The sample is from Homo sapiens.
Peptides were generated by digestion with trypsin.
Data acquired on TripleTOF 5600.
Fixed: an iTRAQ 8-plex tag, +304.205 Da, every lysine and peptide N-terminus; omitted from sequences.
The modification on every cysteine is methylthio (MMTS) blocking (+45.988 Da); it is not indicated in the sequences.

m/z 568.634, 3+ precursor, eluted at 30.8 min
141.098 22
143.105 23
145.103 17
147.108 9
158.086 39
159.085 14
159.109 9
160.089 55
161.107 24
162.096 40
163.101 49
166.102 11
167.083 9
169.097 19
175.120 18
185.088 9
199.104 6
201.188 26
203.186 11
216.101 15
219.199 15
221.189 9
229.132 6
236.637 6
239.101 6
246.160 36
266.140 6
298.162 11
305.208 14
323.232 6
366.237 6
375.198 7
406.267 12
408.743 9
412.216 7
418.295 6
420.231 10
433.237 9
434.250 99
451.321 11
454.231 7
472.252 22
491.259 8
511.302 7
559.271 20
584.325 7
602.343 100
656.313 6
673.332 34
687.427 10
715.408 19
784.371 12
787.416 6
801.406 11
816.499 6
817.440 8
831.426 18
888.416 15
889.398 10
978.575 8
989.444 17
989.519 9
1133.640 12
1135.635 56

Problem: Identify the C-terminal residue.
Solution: Arginine (R).

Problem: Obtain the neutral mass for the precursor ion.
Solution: Subtract 1.00728 from the m/z and multiply the result by 3: 1702.880 Da.

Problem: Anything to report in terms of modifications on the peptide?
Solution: Nope.

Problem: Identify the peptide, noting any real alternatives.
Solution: EPAITSQNSPEAR, 0.99

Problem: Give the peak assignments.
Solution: 175.120 = y1, 246.160 = y2, 375.198 = y3, 472.252 = y4, 673.332 = y6, 888.416 = y8, 434.250 = b1, 602.343 = b3, 229.132 = y2-NH3, 656.313 = y6-NH3, 784.371 = y7-NH3, 584.325 = b3-H2O, 406.267 = a1

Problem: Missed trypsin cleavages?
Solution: No site was missed.

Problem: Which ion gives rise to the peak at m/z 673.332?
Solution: m/z 673.332 is assigned as y6, that is, the last 6 residues (NSPEAR), charge 1+.

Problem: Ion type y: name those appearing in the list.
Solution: y1, y2, y3, y4, y6 and y8.